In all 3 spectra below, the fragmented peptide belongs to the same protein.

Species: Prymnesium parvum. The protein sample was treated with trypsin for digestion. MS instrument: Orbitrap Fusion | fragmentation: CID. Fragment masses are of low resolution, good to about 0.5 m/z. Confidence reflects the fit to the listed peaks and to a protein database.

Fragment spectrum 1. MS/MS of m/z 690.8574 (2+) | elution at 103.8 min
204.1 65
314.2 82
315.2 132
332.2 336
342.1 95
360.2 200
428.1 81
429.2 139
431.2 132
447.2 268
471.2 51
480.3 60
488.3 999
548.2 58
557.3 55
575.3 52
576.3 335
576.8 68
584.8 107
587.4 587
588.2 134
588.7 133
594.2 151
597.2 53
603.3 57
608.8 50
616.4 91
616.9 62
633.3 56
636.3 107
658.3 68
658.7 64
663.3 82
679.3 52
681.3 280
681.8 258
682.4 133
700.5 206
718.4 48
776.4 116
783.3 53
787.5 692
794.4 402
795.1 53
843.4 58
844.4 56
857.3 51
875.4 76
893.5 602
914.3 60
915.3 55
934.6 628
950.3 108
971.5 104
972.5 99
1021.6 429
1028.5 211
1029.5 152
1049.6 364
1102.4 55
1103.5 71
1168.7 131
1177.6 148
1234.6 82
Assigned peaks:
204.1 → y2
314.2 → y3-H2O
315.2 → y3-NH3
332.2 → y3 or a3
342.1 → b3-H2O
360.2 → b3
429.2 → b4-H2O
431.2 → y4
447.2 → b4
471.2 → y5-NH3
488.3 → y5
576.3 → b5-H2O
584.8 → y11 2+
587.4 → y6
588.2 → y6 M+1
594.2 → b5
633.3 → y12 2+
663.3 → b6-H2O
681.3 → b6
681.8 → precursor-H2O 2+
700.5 → y7
776.4 → b7-H2O
787.5 → y8
794.4 → b7
875.4 → b8-H2O
893.5 → b8
934.6 → y9
950.3 → b9
1021.6 → y10
1049.6 → b10
1168.7 → y11
1177.6 → b11
1234.6 → b12
Candidate: DPFSFSLVGVQGK [very high, 99%]

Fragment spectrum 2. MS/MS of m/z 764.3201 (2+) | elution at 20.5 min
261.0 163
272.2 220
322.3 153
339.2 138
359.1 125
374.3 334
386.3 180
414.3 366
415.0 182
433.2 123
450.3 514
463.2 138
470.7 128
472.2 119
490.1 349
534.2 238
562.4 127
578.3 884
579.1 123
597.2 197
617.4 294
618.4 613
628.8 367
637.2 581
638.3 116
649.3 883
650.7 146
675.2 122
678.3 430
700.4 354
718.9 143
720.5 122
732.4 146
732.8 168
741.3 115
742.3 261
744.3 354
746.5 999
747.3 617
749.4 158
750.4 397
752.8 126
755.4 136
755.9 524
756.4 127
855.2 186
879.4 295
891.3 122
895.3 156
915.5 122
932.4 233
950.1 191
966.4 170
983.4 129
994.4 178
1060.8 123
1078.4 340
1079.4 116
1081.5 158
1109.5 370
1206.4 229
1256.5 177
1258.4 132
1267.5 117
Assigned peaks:
272.2 → b3
322.3 → y2
433.2 → y3-NH3
450.3 → y3
534.2 → b5
578.3 → y4
628.8 → y10 2+
649.3 → y5
678.3 → y11 2+
750.4 → y6
755.4 → precursor-H2O 2+
879.4 → b8 or y7
932.4 → b9-H2O
994.4 → y8
1078.4 → b10
1079.4 → b10 M+1
1109.5 → y9
1206.4 → b11
1256.5 → y10
Candidate: TAVM(+15.99)DDETAQQM(+15.99)R [very high, 99%]

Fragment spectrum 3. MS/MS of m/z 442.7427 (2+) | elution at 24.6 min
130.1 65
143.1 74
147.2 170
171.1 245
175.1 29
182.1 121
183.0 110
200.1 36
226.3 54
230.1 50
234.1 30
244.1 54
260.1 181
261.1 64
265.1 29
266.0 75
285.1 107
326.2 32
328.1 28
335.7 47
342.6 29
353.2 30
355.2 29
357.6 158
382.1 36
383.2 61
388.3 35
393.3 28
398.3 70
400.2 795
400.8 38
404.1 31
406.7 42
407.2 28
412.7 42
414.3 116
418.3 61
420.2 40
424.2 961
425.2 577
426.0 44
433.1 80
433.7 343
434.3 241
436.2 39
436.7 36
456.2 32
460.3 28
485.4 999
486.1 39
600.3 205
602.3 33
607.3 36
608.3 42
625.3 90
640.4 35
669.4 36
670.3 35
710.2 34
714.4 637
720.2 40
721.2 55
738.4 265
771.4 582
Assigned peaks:
130.1 → y1-NH3
143.1 → a2
147.2 → y1
171.1 → b2
260.1 → y2
285.1 → b3
357.6 → y6 2+
382.1 → b4-H2O
383.2 → b4-NH3
388.3 → y3
400.2 → b4
433.7 → precursor-H2O 2+
485.4 → y4
600.3 → y5
607.3 → b6-H2O
608.3 → b6-NH3
625.3 → b6
714.4 → y6
738.4 → b7
771.4 → y7
Candidate: LGNDPQLK [very high, 99%]

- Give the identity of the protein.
  Fimbrin (AB1Y20_003342, A0AB34JAL3).

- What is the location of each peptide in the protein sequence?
  TAVMDDETAQQMR (462-474), LGNDPQLK (584-591), DPFSFSLVGVQGK (914-926).

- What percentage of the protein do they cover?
  In residues: 34 of 1085, or 3%.